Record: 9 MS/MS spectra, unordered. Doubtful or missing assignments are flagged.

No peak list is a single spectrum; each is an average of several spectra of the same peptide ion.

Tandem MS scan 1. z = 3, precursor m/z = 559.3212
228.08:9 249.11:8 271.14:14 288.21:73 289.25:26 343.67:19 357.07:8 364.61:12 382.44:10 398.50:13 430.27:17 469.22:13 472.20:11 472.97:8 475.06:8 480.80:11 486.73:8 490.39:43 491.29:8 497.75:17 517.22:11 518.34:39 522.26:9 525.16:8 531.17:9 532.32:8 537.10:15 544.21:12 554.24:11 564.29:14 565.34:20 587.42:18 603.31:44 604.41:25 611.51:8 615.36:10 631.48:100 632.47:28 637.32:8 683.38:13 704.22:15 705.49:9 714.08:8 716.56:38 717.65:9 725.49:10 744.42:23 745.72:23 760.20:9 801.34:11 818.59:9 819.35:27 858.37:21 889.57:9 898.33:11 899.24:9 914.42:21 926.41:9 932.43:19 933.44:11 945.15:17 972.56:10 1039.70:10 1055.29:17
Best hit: RFITIINNTLSDIR (high)
Chemical formula: C74H126N22O22
Peaks accounted for: {"y2-NH3": 271.14, "y2": 288.21, "y4-H2O": 472.20, "b8 2+": 486.73, "y4": 490.39, "y4 iso1": 491.29, "b4": 518.34, "y5": 603.31, "b5": 631.48, "b5 iso1": 632.47, "b11 2+": 637.32, "y6": 704.22, "b6": 744.42, "y7": 818.59, "b7": 858.37, "y8": 932.43, "y8 iso1": 933.44, "b8": 972.56}

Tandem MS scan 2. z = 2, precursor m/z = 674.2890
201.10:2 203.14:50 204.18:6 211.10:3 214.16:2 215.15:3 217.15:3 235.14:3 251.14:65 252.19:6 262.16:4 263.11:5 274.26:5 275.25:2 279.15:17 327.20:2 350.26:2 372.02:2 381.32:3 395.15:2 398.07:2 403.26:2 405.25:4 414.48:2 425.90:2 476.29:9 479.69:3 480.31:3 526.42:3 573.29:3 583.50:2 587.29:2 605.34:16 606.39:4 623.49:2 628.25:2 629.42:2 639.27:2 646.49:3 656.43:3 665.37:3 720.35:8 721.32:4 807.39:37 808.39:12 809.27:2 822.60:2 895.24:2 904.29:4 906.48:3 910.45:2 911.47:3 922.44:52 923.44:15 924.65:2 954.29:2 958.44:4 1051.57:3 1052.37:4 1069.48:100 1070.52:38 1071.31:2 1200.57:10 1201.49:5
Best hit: FMFDSDEAMVR (high)
Chemical formula: C58H86N14O19S2
Peaks accounted for: {"a2": 251.14, "y2": 274.26, "b2": 279.15, "y3": 405.25, "y4": 476.29, "y5-H2O": 587.29, "y5": 605.34, "y5 iso1": 606.39, "b5": 628.25, "precursor-H2O 2+": 665.37, "y6": 720.35, "y6 iso1": 721.32, "y7": 807.39, "y7 iso1": 808.39, "y8": 922.44, "y8 iso1": 923.44, "y9-H2O": 1051.57, "y9-NH3": 1052.37, "y9": 1069.48, "y9 iso1": 1070.52, "y10": 1200.57, "y10 iso1": 1201.49}

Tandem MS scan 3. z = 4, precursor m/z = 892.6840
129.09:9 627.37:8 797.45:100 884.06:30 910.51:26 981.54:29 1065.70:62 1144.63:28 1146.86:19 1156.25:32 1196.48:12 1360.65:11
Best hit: DKNVAVFDTAFHQTMPEESYLYALPYNLYK (low)
Peaks accounted for: {"y1-H2O": 129.09, "b6": 627.37, "y6": 797.45, "y7": 910.51, "y8": 981.54, "b19-H2O 2+": 1065.70, "y9": 1144.63, "b20-H2O 2+": 1146.86, "b20 2+": 1156.25}

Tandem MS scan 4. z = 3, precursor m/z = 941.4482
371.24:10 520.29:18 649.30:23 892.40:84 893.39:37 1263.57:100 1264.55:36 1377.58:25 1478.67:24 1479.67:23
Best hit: IVGSQPLTYGQSITDPC(+57.02)LGWEDTER (low)
Peaks accounted for: {"y4": 520.29, "y5": 649.30, "y7": 892.40, "y7 iso1": 893.39, "y11": 1377.58, "y12": 1478.67, "y12 iso1": 1479.67}

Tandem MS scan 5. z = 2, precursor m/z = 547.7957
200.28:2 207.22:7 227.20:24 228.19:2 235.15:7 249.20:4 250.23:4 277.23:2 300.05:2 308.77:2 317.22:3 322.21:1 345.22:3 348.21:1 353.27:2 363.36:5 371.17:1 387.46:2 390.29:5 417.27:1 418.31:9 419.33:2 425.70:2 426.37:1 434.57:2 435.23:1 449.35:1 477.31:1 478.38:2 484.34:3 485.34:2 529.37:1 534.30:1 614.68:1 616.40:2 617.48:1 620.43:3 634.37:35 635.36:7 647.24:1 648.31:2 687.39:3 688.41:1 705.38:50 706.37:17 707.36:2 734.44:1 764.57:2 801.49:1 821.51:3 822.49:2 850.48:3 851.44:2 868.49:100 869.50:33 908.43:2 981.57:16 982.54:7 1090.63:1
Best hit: ILYASETAAR (high)
Chemical formula: C48H79N13O16
Peaks accounted for: {"b2": 227.20, "y3": 317.22, "y7 2+": 353.27, "b3": 390.29, "y4": 418.31, "y4 iso1": 419.33, "y6": 634.37, "y6 iso1": 635.36, "y7-H2O": 687.39, "y7": 705.38, "y7 iso1": 706.37, "a8": 821.51, "y8-H2O": 850.48, "y8": 868.49, "y8 iso1": 869.50, "y9": 981.57, "y9 iso1": 982.54}

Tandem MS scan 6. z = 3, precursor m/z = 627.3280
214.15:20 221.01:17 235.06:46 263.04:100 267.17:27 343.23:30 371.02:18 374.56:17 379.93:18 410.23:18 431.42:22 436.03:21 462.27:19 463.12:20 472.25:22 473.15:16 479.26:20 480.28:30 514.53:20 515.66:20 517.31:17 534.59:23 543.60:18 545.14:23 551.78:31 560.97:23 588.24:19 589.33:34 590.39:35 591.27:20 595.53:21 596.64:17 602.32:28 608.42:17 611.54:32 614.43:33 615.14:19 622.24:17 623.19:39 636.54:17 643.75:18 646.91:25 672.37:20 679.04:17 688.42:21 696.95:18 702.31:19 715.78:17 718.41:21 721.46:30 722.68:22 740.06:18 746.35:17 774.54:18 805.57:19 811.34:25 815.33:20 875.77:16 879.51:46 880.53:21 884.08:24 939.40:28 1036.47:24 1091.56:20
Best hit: NM(+15.99)INVALNN(+0.98)GTLQHPVK (medium); alternatively NM(+15.99)INVALN(+0.98)NGTLQHPVK (very low)
Localization is not certain.
Peaks accounted for under the best match: {"y3": 343.23, "y4-H2O": 462.27, "b4-NH3": 472.25, "y4": 480.28, "b5": 588.24, "y16 3+": 589.33, "y5-H2O": 590.39, "y5": 608.42, "y11 2+": 611.54, "y12 2+": 646.91, "y6": 721.46, "y8": 879.51, "y8 iso1": 880.53}

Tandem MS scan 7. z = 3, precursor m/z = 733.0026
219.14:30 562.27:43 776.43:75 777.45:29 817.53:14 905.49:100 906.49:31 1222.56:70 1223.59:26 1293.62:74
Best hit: ALNTLEMMADMAEVDDSGKR (fairly high)
Chemical formula: C88H149N25O34S3
Peaks accounted for: {"y5": 562.27, "y7": 776.43, "y7 iso1": 777.45, "y8": 905.49, "y8 iso1": 906.49, "y11": 1222.56, "y11 iso1": 1223.59, "y12": 1293.62}

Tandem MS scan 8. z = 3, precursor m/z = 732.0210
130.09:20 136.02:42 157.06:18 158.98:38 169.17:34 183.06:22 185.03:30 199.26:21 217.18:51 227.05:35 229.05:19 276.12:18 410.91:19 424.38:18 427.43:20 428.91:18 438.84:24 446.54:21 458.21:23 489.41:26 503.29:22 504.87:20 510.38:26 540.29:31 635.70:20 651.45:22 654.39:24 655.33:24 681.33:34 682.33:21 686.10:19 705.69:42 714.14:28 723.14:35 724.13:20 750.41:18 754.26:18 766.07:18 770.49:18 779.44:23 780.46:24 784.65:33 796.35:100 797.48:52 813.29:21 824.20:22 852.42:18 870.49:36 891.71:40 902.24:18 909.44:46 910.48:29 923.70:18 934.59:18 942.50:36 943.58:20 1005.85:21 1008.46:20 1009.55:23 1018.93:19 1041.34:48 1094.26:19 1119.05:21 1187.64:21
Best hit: LMPELAESWEVLDNGATYR (high)
Chemical formula: C97H148N24O32S
Peaks accounted for: {"imm(Y)": 136.02, "y1-H2O": 157.06, "imm(W)": 158.98, "a2": 217.18, "y9 2+": 504.87, "y4": 510.38, "b6": 655.33, "y6": 681.33, "y12 2+": 705.69, "y13 2+": 770.49, "y7": 796.35, "y7 iso1": 797.48, "y8": 909.44, "y8 iso1": 910.48, "y9": 1008.46, "y18 2+": 1041.34}

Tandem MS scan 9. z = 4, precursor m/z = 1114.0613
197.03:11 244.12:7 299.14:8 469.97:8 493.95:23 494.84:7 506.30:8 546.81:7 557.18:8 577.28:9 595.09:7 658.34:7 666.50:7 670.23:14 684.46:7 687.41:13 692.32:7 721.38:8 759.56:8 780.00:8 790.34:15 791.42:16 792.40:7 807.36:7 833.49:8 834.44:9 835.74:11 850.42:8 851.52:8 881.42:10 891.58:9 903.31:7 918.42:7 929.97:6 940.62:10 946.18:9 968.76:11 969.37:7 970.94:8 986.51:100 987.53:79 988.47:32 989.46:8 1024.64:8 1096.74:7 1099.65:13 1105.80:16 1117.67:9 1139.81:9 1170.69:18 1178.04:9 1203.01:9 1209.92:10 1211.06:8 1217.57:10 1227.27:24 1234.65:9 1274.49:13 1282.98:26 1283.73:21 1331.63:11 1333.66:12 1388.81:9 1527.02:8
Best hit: QVSGDEAYLEAAPLAELHAPAGM(+15.99)ILPVTSGDYAIPVTNGSGAVGK (low)
Peaks accounted for: {"b5 2+": 244.12, "y11 2+": 493.95, "b10 2+": 546.81, "b13 2+": 666.50, "b7-NH3": 670.23, "b7": 687.41, "y9": 790.34, "b8": 850.42, "y11": 986.51, "y11 iso1": 987.53, "y12": 1099.65, "y13": 1170.69, "b12": 1234.65, "b25 2+": 1282.98, "b13": 1331.63, "y14": 1333.66}

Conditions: The sample was taken from Escherichia coli. Fragmentation mode: HCD. Fragment masses are of low resolution, good to about 0.5 m/z.